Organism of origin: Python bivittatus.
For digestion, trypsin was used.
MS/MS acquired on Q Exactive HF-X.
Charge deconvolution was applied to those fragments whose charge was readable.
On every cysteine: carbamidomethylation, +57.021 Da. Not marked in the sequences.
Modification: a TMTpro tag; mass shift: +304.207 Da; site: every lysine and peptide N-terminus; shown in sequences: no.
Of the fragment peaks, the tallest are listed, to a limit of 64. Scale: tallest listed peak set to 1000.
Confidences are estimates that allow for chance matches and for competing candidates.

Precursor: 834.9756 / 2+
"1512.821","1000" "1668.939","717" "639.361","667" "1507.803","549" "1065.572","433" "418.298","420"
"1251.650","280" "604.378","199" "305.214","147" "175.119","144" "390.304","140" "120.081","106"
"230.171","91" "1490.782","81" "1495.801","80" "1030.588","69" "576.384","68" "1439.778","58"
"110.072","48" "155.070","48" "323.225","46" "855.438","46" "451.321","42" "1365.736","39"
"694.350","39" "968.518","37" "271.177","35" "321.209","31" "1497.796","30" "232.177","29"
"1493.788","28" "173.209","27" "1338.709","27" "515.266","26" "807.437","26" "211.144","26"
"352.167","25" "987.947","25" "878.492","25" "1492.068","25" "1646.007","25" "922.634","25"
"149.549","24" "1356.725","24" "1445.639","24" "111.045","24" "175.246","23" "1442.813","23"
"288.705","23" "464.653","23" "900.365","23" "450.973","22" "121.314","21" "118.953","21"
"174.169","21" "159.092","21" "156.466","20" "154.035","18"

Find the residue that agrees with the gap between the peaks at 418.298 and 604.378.
The peaks are 186.080 apart, matching tryptophan (W) with residue mass 186.079.

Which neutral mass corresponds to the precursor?
M = (m/z − 1.00728) × 2 = 1667.937 Da.

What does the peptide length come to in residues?
Residue count: 11.

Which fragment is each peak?
175.119 (y1), 639.361 (y5), 855.438 (y7), 968.518 (y8), 1065.572 (y9), 1251.650 (y10), 418.298 (b1), 604.378 (b2), 1030.588 (b6), 271.177 (y2-NH3), 390.304 (a1), 576.384 (a2), 1668.939 (parent), 211.144 (int(PL)), 352.167 (int(FGF)), 120.081 (Imm-F), 159.092 (Imm-W), 305.214 (tag ion)

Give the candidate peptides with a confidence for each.
LWPLTDFGFLR
Assignment confidence: near certain, 99%

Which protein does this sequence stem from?
Mitochondrial inner membrane protease subunit (IMMP1L, A0A9F2WDJ9), residues 145 to 155.

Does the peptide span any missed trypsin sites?
No, none.